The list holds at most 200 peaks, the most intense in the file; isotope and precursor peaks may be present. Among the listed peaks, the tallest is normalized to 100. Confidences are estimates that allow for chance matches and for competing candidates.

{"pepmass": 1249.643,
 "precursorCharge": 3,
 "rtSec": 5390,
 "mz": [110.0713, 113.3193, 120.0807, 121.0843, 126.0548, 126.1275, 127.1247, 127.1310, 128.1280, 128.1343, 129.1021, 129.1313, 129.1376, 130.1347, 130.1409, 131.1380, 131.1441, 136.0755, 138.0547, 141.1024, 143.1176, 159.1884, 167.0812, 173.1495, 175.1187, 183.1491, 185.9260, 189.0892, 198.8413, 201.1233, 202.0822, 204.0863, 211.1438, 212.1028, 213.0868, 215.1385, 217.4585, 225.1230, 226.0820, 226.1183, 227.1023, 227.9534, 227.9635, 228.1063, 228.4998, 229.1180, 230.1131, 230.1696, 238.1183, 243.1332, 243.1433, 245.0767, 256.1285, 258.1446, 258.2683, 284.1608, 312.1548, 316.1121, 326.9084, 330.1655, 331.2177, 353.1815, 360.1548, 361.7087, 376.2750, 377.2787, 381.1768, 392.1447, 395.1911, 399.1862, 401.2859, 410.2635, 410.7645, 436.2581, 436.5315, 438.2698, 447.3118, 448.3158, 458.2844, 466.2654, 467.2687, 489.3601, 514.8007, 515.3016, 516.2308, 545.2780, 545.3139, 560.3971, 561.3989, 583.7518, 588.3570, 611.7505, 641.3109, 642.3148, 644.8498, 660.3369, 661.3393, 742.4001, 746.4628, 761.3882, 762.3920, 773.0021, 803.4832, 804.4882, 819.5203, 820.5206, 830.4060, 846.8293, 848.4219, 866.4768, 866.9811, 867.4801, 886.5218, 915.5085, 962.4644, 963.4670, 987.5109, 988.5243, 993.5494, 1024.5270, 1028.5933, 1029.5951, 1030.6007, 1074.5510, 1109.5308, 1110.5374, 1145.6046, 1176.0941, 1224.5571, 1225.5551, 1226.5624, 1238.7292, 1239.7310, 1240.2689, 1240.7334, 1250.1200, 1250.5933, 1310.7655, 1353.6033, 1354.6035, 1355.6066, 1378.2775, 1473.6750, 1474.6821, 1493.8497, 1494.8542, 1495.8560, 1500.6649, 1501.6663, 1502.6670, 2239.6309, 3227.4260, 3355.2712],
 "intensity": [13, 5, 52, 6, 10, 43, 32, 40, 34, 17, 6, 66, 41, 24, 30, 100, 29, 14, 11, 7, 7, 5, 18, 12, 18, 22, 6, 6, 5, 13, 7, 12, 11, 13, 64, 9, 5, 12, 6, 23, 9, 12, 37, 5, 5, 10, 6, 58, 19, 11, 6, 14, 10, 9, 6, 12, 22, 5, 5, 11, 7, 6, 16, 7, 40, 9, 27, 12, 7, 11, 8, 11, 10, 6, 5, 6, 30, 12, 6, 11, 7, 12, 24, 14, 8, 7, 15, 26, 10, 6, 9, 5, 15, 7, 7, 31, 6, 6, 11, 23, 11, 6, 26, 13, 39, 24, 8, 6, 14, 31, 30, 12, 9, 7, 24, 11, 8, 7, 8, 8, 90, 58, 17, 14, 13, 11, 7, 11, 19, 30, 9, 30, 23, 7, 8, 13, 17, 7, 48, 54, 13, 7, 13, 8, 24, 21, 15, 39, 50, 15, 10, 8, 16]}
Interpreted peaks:
- 120.0807: imm F
- 121.0843: imm F+i
- 126.1275: tag reporter
- 127.1247: tag reporter
- 127.1310: tag reporter
- 128.1280: tag reporter
- 128.1343: tag reporter
- 129.1313: tag reporter
- 129.1376: tag reporter
- 130.1347: tag reporter
- 130.1409: tag reporter
- 131.1380: tag reporter
- 131.1441: tag reporter
- 230.1696: cleaved tag
- 238.1183: internal-PSA-H2O
- 256.1285: internal-PSA
- 312.1548: internal-PDV
- 330.1655: internal-SLE
- 353.1815: internal-PSAP
- 360.1548: internal-FPD
- 376.2750: y1
- 377.2787: y1+i
- 392.1447: internal-FDE
- 399.1862: internal-PDVS
- 436.2581: internal-PIPQ
- 447.3118: y2
- 448.3158: y2+i
- 466.2654: internal-PSAPI
- 467.2687: internal-PSAPI+i
- 514.8007: y8^2
- 515.3016: y8^2+i
- 545.3139: b3
- 560.3971: y3
- 561.3989: y3+i
- 641.3109: internal-PDVSLE
- 642.3148: internal-PDVSLE+i
- 660.3369: b4
- 661.3393: b4+i
- 746.4628: y5
- 761.3882: b5
- 762.3920: b5+i
- 803.4832: y6
- 804.4882: y6+i
- 830.4060: b6-H2O
- 848.4219: b6
- 962.4644: b7
- 963.4670: b7+i
- 1028.5933: y8
- 1029.5951: y8+i
- 1030.6007: y8+2i
- 1109.5308: b8
- 1110.5374: b8+i
- 1224.5571: b9
- 1238.7292: y10
- 1239.7310: y10+i
- 1240.7334: y10+2i
- 1353.6033: b10
- 1354.6035: b10+i
- 1355.6066: b10+2i
- 1493.8497: y13
- 1494.8542: y13+i
- 1495.8560: y13+2i
- 1500.6649: b11
- 1501.6663: b11+i
- 1502.6670: b11+2i
Rank 1: [TMT6plex]-SIDDTSNFDEFPDVSLEIPSAPIPQGGEIAK[TMT6plex] [very high, 99%]
Mods: a TMT 6/10/11-plex tag on the N-terminus and a TMT 6/10/11-plex tag on K31
Formula: C161[13C]8H262N36[15N]2O57
Calculated monoisotopic mass: 3745.8980 Da
Backbone bonds with an ion: 17 of 30
Protein's organism: Drosophila melanogaster
Precursor neutral mass: 3745.907 Da

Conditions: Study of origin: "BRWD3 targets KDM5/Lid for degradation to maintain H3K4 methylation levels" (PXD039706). Sampled organism(s): Drosophila melanogaster. Conditions of this sample: material: embryos; time: 18-24 h after egg laying; extract: anti-HA immunoprecipitation; mixed conditions: BRWD3-HA IP and Oregon-R control IP, 3 replicates each. Digestion enzyme: trypsin. Mass spectrometer Orbitrap Fusion, fragmentation HCD.